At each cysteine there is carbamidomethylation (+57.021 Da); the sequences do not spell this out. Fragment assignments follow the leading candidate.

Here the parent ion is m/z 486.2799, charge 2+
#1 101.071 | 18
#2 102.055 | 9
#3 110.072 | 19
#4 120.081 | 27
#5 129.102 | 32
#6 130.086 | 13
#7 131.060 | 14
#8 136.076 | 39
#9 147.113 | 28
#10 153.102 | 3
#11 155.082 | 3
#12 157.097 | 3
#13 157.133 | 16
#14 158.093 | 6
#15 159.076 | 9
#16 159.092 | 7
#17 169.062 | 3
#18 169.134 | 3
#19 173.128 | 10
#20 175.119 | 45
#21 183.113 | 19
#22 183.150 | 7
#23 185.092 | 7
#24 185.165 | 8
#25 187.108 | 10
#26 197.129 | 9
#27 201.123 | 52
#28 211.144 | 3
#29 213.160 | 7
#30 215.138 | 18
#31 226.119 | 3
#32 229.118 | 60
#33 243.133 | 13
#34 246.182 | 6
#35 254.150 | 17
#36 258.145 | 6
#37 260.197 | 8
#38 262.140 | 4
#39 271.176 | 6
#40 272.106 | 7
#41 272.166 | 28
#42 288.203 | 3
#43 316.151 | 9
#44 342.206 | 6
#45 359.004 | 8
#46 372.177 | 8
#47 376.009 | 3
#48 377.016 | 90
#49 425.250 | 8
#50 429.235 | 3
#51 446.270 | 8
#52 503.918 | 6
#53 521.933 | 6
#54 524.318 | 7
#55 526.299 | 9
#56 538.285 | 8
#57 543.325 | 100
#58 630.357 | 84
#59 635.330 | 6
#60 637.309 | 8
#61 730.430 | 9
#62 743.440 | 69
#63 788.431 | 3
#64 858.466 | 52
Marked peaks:
- 175.119: y1 +R
- 288.203: y2 +L
- 446.270: y4 +SA
- 543.325: y5 +P
- 272.166: y5 2+
- 630.357: y6 +S
- 743.440: y7 +I
- 858.466: y8 +D
- 229.118: b2 +ID
- 342.206: b3 +I
- 429.235: b4 +S
- 158.093: y1-NH3
- 271.176: y2-NH3
- 526.299: y5-NH3
- 201.123: a2
- 157.097: internal SP-CO
- 159.076: internal SA
- 185.092: internal SP
- 316.151: internal DIS
Proposed peptides:
1. IDISPSALR (99%)
Chemical formula: C42H74N12O14
Theoretical neutral mass: 970.5447 Da
Precursor mass error: +0.5 ppm
Matched intensity: 50%
Cleavages seen: 7 of 8
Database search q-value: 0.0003
Source protein: Bcl-2-associated transcription factor 1 (Bclaf1, Q8K019)
Residues whose order the peaks leave open: S6-A7

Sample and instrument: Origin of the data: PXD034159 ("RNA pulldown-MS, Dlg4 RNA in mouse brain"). organism=Mus musculus. Recorded for this sample: material: brain lysate; extract: RNA pulldown eluate (biotin elution). Cleavage enzyme: trypsin. Mass spectrometer used: Q Exactive HF.